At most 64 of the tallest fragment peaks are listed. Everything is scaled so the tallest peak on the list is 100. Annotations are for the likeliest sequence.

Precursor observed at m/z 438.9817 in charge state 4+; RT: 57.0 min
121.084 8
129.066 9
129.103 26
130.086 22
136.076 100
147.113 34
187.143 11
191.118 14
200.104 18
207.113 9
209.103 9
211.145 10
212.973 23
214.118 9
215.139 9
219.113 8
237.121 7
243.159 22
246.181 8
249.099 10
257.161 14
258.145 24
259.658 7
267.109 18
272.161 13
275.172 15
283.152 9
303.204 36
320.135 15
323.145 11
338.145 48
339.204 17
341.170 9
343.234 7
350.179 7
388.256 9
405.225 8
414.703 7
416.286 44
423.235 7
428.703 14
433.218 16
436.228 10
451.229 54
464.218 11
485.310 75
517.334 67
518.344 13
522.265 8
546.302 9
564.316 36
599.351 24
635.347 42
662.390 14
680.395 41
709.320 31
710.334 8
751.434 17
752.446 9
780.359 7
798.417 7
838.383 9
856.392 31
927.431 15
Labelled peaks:
mz,ion
147.113,y1
275.172,y2
388.256,y3
485.310,y4
243.159,y4++
599.351,y5
323.145,b3
436.228,b4
709.320,b7
856.392,b8
428.703,b8++
927.431,b9
464.218,b9++
129.103,y1-H2O
130.086,y1-NH3
257.161,y2-H2O
258.145,y2-NH3
405.225,y7-NH3++
838.383,b8-H2O
339.204,int(PLQ)
Match: GQHLSDAFAQVNPLQK 0.99
Elemental formula: C77H121N23O24
Calculated mass: 1751.8955 Da
Intensity explained: 33%
Bond coverage: 10 of 15
From protein: Glutathione S-transferase theta-1 (GSTT1, Q2NL00)
Protein's organism: Bos taurus
Observed mass: 1751.898 Da
Stretches of unproven order: G1-H3, S5-A7, Q10-V11
Probable co-eluting peptide: EHALLAYTLGVK, charge 3, m/z 438.92; its peaks: y2 246.181, b2 267.109, y3 303.204, b3 338.145, y4 416.286, b4 451.229, y5 517.334, b5 564.316, b6 635.347, y6 680.395, y7 751.434, b7 798.417

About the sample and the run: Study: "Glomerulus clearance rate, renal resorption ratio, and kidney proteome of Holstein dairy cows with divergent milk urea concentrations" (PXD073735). Sampled organism(s): Bos taurus. Sample details: strain: German Holstein; material: kidney cortex and medulla; medium: total mixed ration, 15% crude protein. Proteins were digested with trypsin. Analysis was carried out on Q Exactive HF.